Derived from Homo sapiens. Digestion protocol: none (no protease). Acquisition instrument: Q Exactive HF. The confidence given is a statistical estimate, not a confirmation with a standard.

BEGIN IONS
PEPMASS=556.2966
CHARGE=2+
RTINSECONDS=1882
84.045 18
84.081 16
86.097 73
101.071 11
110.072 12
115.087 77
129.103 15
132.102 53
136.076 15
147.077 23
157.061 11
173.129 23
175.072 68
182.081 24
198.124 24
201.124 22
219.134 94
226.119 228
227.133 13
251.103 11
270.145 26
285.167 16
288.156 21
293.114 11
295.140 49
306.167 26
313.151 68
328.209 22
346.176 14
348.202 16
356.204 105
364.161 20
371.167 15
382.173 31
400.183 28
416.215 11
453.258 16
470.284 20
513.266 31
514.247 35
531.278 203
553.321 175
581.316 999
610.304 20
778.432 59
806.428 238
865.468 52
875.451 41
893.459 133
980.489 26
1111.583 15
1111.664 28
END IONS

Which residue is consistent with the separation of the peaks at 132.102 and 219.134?
It works out to 87.032, which fits serine (S) (residue mass 87.032).

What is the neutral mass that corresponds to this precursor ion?
1110.579 Da = 2 × (m/z − 1.00728).

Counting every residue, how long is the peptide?
10 amino acid residues.

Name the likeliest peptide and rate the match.
RQAPQPQSSL
P(correct): 99%

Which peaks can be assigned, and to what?
y1+ +L 132.102, y2+ +S 219.134, y3+ +S 306.167, y5+ +PQ 531.278, b2+ +RQ 285.167, b3+ +A 356.204, b4+ +P 453.258, b5+ +Q 581.316, b7+ +PQ 806.428, b8+ +S 893.459, b9+ +S 980.489, y2-H2O+ 201.124, y3-H2O+ 288.156, y4-H2O+ 416.215, y5-H2O+ 513.266, y5-NH3+ 514.247, b8-H2O+ 875.451, a3+ 328.209, a5+ 553.321, a7+ 778.432, a8+ 865.468, p+ 1111.583, SS-CO internal 147.077, SS-H2O internal 157.061, SS internal 175.072, PQ-CO internal 198.124, PQ internal 226.119, PQS-H2O internal 295.140, PQS internal 313.151, PQSS internal 400.183, imm Q-NH3 84.045, imm L/I 86.097, imm Q 101.071

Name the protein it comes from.
Transcriptional repressor p66-beta (GATAD2B, Q8WXI9), residues 509 to 518.

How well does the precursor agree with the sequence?
A theoretical m/z of 556.2964 puts the error at +0.4 ppm.